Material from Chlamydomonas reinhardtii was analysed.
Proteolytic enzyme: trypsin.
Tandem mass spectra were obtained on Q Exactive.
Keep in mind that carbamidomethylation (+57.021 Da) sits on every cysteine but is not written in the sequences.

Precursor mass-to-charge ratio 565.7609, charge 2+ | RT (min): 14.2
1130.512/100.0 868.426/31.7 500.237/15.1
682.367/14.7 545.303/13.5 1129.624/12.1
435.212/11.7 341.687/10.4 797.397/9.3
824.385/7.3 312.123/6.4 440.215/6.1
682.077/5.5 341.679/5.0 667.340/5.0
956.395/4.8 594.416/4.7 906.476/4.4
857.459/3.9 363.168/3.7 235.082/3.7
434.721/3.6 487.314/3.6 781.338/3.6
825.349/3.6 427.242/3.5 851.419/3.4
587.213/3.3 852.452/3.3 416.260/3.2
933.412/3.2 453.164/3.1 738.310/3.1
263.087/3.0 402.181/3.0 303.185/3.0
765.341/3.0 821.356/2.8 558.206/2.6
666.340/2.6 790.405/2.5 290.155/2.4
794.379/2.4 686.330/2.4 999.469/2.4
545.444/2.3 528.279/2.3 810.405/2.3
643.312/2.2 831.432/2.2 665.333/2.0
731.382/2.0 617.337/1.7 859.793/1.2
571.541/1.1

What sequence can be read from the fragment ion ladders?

Precursor record: m/z 565.7609 | charge 2+ | neutral mass 1129.507 Da.

y ladder, starting at 19.018 for water plus a proton, read from the C-terminus:
y(n) 416.260: +397.242 = a gap, left open
y(n) 545.303: +129.043 = E
y(n) 682.367: +137.064 = H
y(n) 797.397: +115.030 = D
y(n) 868.426: +71.029 = A
y(n) 999.469: +131.043 = M
Last y ion to whole peptide (MH+): 131.05 = M

b ladder, read from the N-terminal end, beginning with a proton (1.007):
b2 263.087: +262.080 = a gap (could be D + F, or D + M(+15.99), or M + M, in either order)
b(n) 956.395: +693.308 = a gap, left open
End of the b ladder to MH+ - H2O: 156.11 = R

The complement of y 416.260 lies 241.13 from b 956.395: a gap (could be L/I + Q, in either order)

Combined: MMADHE(241.13 Da)R. These steps give only the mass of each gap.

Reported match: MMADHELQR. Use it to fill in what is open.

- LQ: calculated 241.143, observed 241.13
The whole peptide comes to 1129.501 Da, against 1129.507 measured.

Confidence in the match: confident, 99%
Peak annotations: 263.087 -> b2; 341.687 -> y5(2+); 416.260 -> y3; 434.721 -> y7(2+); 500.237 -> y8(2+); 528.279 -> y4-NH3; 545.303 -> y4; 665.333 -> y5-NH3; 682.367 -> y5; 797.397 -> y6; 868.426 -> y7; 956.395 -> b8; 999.469 -> y8; 1130.512 -> precursor